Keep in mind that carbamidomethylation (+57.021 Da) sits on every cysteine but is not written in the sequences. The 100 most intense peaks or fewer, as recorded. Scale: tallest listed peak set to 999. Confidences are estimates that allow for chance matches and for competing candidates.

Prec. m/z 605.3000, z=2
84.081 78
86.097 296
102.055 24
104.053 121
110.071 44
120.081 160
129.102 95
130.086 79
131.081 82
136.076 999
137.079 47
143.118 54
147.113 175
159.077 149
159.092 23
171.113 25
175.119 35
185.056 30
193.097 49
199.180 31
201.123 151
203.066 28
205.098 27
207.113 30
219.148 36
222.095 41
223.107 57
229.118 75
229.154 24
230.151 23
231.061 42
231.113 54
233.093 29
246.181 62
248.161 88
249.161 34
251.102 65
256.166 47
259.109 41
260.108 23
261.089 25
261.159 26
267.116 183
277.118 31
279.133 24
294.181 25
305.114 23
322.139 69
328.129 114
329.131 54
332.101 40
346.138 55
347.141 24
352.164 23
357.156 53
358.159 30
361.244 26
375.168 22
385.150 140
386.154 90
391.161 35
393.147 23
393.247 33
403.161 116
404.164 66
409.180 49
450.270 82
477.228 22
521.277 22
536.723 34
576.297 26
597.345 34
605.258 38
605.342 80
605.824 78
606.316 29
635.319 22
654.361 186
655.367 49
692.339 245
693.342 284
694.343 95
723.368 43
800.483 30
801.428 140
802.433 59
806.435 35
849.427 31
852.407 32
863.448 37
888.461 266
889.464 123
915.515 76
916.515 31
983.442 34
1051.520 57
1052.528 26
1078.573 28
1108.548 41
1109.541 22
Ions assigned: 147.113 y1 +K; 246.181 y2 +V; 393.247 y3 +F; 450.270 y4 +G; 597.345 y5 +F; 654.361 y6 +G; 801.428 y7 +F; 888.461 y8 +S; 1051.520 y9 +Y; 1108.548 y10 +G; 159.077 b2 +TG; 322.139 b3 +Y; 129.102 y1-H2O; 130.086 y1-NH3; 229.154 y2-NH3; 391.161 b4-H2O; 131.081 a2; 205.098 internal FG; 223.107 internal YS-CO; 233.093 internal YS-H2O; 251.102 internal YS; 352.164 internal FGF; 84.081 immonium K-NH3; 120.081 immonium F; 136.076 immonium Y; 137.079 immonium Y 13C; 655.367 y6 13C; 802.433 y7 13C; 889.464 y8 13C; 1052.528 y9 13C
Proposed sequence: TGYSFGFGFVK (very strong)
Modifications: none; Error: -1.0 ppm; Organism: Psylliodes chrysocephalus; Neutral mass: 1208.585 Da; Stretches of unproven order: none
Probable second peptide in the scan: DLMEFVENSK, 2+, precursor 606.28. Ions: 229.118 b2; 477.228 y4; 576.297 y5; 723.368 y6; 852.407 y7

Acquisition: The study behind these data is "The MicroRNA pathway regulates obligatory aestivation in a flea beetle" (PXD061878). Species of origin: Psylliodes chrysocephalus. Conditions of this sample: material: whole body, adult females (pool of 4). The proteins underwent trypsin digestion. Instrument used: Q Exactive. Fragmentation used: HCD.